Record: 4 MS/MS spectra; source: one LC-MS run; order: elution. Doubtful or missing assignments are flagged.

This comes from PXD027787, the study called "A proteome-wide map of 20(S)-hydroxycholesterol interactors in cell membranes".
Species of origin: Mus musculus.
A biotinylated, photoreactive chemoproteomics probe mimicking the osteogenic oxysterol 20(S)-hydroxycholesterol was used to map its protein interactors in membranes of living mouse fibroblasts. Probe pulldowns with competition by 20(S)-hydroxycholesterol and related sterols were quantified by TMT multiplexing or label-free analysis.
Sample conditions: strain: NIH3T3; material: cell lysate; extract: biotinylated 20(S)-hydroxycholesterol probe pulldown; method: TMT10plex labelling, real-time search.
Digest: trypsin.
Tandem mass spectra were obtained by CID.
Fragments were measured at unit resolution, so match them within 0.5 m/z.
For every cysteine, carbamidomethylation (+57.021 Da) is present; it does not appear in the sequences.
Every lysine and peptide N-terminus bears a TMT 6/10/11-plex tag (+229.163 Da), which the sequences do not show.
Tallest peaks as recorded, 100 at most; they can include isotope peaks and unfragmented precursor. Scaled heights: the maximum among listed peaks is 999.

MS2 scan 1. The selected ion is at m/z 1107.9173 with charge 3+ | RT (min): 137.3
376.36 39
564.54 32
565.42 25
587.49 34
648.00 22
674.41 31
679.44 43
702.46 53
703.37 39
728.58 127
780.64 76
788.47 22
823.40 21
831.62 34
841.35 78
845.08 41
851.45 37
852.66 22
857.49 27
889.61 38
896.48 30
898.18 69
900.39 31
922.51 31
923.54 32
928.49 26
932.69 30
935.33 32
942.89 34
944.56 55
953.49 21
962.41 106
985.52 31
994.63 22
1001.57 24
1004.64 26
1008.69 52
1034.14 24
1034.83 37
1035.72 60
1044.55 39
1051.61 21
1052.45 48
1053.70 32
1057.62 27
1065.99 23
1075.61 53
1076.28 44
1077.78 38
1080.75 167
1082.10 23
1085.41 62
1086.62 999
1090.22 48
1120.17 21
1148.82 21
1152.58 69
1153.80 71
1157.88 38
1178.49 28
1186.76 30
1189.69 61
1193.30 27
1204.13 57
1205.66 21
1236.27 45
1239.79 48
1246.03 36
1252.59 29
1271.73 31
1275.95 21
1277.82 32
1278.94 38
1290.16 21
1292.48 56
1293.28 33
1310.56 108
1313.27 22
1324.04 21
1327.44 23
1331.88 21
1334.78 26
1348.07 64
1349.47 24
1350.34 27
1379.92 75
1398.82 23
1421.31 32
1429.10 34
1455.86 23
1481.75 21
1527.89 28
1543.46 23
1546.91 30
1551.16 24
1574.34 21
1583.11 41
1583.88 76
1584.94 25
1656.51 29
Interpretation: EVEDELGPKPQ(deam)LEM(ox)VTEAATDTSK, probability 90%
Chemical formula: C134[13C]12H240N29[15N]3O52S | Precursor neutral mass: 3320.730 Da
Peaks accounted for: 376.36 -> y1 | 564.54 -> y3 | 587.49 -> b3 | 679.44 -> y4 | 702.46 -> b4 | 728.58 -> b9^2+ | 780.64 -> y5 | 851.45 -> y6 | 922.51 -> y7 | 944.56 -> b6 | 962.41 -> b13^2+ | 1001.57 -> b7 | 1051.61 -> y8 | 1080.75 -> b8-18 | 1310.56 -> y20^2+ | 1398.82 -> y11 | 1455.86 -> b9 | 1527.89 -> y12

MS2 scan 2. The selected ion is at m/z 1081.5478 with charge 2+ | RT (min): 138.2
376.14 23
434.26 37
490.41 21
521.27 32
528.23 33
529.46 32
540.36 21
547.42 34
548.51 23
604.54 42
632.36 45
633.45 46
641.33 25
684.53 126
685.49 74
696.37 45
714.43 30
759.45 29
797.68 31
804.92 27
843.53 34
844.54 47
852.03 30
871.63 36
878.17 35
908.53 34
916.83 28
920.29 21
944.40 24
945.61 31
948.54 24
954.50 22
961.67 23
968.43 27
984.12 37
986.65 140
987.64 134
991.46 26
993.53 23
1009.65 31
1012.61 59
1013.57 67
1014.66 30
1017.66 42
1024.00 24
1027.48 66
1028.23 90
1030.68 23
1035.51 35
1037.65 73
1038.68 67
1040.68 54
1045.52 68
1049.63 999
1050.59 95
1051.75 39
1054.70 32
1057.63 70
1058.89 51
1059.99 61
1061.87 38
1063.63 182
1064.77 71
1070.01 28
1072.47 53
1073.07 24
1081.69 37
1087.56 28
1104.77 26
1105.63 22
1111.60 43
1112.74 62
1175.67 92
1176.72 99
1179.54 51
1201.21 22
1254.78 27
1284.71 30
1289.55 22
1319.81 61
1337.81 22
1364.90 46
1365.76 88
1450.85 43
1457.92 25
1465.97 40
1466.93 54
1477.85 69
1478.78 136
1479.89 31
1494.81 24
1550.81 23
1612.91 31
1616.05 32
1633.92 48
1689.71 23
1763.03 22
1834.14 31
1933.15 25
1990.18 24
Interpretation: no confident match
Precursor neutral mass: 2161.081 Da

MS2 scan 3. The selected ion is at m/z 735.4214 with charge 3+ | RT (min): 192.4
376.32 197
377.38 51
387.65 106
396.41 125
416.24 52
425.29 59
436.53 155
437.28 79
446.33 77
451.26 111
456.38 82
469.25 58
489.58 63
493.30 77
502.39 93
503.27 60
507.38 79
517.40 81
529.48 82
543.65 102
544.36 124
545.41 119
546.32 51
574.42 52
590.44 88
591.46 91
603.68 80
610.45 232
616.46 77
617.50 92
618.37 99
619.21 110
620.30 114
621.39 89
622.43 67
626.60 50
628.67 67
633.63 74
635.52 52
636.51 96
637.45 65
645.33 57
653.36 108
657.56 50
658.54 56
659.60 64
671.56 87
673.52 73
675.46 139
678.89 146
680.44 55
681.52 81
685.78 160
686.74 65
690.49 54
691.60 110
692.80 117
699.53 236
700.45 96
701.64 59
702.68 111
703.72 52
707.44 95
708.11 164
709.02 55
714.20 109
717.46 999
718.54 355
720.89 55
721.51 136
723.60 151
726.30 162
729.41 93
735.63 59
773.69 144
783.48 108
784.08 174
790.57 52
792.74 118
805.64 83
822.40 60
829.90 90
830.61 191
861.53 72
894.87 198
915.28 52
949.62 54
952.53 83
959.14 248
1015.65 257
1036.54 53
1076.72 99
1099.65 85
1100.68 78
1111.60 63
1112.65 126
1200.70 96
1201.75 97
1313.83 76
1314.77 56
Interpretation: LIPHTVLTFM(ox)FLEQLR picked at isotope +1, probability 99%
Chemical formula: C101[13C]4H168N23[15N]O25S | Precursor neutral mass: 2203.242 Da (M+1 peak)
Peaks accounted for: 396.41 -> b5^2+ | 416.24 -> y3 | 456.38 -> b2 | 502.39 -> b7^2+ | 617.50 -> b9-18^2+ | 626.60 -> b9^2+ | 657.56 -> y10^2+ | 658.54 -> y5 | 690.49 -> b4 | 729.41 -> precursor-18^3+ | 773.69 -> b11^2+ | 805.64 -> y6 | 829.90 -> b12^2+ | 894.87 -> b13^2+ | 952.53 -> y7 | 1099.65 -> y8 | 1200.70 -> y9 | 1313.83 -> y10 | 1314.77 -> y10 iso1

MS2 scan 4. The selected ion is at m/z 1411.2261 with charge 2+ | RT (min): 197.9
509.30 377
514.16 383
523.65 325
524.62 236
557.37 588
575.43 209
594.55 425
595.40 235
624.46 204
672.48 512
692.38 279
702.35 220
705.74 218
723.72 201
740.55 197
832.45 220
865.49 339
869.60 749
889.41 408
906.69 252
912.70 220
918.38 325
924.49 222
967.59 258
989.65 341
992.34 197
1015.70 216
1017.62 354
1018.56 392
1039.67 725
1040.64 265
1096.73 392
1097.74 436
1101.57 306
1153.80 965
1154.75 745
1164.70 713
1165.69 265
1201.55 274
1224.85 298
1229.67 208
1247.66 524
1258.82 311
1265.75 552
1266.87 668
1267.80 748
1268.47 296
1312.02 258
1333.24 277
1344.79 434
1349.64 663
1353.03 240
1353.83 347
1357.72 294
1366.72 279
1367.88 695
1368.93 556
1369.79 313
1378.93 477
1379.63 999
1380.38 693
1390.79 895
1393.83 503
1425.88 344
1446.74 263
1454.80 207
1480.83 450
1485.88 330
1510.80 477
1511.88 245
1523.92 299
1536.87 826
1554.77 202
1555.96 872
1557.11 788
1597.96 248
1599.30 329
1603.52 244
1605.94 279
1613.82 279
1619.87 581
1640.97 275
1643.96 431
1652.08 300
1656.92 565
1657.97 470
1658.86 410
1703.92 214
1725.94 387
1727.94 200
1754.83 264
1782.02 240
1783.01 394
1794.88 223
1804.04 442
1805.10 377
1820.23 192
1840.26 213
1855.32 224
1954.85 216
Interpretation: IVDDCGGAFTMGTIGGGIFQAFK picked at isotope +1, probability 95%
Chemical formula: C121[13C]8H200N28[15N]2O36S2 | Precursor neutral mass: 2820.438 Da (M+1 peak)
Peaks accounted for: 557.37 -> b3 | 594.55 -> y3 | 672.48 -> b4 | 832.45 -> b5 | 869.60 -> y5 | 889.41 -> b6 | 1017.62 -> b8 | 1039.67 -> y7 | 1040.64 -> y7 iso1 | 1096.73 -> y8 | 1153.80 -> y9 | 1154.75 -> y9 iso1 | 1164.70 -> b9 | 1165.69 -> b9 iso1 | 1247.66 -> b10-18 | 1265.75 -> b10 | 1266.87 -> y10 | 1367.88 -> y11 | 1368.93 -> y11 iso1 | 1554.77 -> b13 | 1555.96 -> y13 | 1557.11 -> y13 iso1 | 1656.92 -> y14 | 1657.97 -> y14 iso1 | 1782.02 -> b16 | 1804.04 -> y15 | 1805.10 -> y15 iso1